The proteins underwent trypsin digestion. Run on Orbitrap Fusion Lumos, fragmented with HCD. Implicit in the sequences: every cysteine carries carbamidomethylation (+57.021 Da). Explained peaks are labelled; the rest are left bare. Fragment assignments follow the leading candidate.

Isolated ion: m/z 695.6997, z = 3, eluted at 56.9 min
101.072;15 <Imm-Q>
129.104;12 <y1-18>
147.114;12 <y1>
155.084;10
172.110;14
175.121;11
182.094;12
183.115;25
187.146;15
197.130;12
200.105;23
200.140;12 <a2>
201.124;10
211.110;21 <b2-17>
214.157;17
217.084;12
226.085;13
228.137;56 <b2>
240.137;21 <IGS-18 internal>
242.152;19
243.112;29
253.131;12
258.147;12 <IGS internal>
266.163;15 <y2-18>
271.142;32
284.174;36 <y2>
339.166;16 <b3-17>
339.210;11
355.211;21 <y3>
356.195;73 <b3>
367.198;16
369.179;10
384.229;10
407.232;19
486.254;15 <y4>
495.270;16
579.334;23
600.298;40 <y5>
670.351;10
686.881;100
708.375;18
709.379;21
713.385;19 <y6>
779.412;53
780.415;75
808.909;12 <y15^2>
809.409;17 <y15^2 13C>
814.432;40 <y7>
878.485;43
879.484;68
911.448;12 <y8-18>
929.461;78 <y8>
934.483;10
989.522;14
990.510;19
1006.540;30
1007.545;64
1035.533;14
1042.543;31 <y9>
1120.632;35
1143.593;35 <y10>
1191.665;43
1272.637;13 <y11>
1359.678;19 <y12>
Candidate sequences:
- LNQIGSLSETLDTINMAHK (confidence 99%)
Mods: none; Chemical formula: C88H149N25O31S; Error: +9.6 ppm; Backbone bonds with an ion: 15 of 18